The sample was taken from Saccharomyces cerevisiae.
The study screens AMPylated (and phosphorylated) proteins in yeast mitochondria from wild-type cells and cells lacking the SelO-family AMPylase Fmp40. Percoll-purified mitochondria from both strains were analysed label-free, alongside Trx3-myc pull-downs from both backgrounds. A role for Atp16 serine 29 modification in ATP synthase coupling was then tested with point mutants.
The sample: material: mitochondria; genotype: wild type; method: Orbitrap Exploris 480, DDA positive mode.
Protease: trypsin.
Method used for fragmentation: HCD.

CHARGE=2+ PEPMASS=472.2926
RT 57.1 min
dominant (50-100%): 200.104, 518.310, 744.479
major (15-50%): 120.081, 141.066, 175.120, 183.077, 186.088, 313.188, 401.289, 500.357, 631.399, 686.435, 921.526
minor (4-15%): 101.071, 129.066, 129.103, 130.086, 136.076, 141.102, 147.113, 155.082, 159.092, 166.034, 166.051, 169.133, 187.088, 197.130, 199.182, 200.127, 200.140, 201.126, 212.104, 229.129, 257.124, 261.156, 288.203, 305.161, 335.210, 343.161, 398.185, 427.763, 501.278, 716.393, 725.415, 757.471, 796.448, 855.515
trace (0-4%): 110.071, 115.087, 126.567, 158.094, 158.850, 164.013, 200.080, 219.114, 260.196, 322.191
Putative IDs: {"AQLLPVFR": 0.99}
Monoisotopic mass: 942.5651 Da
Backbone bonds with an ion: 5 of 7
From protein: Uncharacterized protein YKL187C (YKL187C, P34231)
Protein positions: 214-221
Order not fixed by the main ion series: A1-Q2, P5-V6
Peaks accounted for:
mz,ion
101.071,immonium Q
120.081,immonium F
158.094,y1-NH3
169.133,PV-CO internal
175.120,y1
183.077,b2-NH3
197.130,PV internal
200.104,b2
305.161,y2-NH3
313.188,b3
322.191,y2
518.310,y4
631.399,y5
744.479,y6
855.515,y7-NH3